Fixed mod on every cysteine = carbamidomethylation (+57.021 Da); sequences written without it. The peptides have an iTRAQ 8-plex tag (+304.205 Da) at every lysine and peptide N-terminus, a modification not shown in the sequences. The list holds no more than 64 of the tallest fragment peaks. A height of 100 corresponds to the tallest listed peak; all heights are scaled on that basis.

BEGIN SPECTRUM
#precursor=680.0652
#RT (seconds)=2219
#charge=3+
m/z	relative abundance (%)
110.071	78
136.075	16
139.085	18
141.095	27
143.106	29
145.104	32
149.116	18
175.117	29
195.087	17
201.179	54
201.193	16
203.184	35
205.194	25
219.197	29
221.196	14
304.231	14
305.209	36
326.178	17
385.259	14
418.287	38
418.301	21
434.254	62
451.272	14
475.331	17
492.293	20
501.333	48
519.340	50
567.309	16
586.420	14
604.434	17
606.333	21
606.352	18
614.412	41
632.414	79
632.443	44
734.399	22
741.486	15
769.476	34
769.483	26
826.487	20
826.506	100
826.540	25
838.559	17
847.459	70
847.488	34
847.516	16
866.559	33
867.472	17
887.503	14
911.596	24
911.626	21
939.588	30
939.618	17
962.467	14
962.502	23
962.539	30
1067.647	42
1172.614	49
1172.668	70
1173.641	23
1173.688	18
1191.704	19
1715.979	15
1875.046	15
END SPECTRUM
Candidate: EKPIDLQNFGLR
Match probability: 0.99
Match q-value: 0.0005 | Protein match: SWI/SNF related, matrix associated, actin dependent regulator of chromatin subfamily c member 1 (SMARCC1, A0ABI8AQD9) | Residues: 591-602 | Protein's organism: Felis catus | Measured neutral mass: 2037.174 Da | Residues the ladder does not order: P3-I4, F9-L11
Identified fragments: 175.117 y1; 434.254 b1; 492.293 y4; 606.333 y5; 734.399 y6; 838.559 a2; 847.488 y7; 866.559 b2; 867.472 b10-NH3(2+); 962.502 y8; 1173.688 b5-H2O; 1191.704 b5

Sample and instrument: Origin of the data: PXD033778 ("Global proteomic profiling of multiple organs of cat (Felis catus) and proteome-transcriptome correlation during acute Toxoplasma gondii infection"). Sample organism: Felis catus. The proteins had been digested by trypsin. MS instrument: TripleTOF 5600.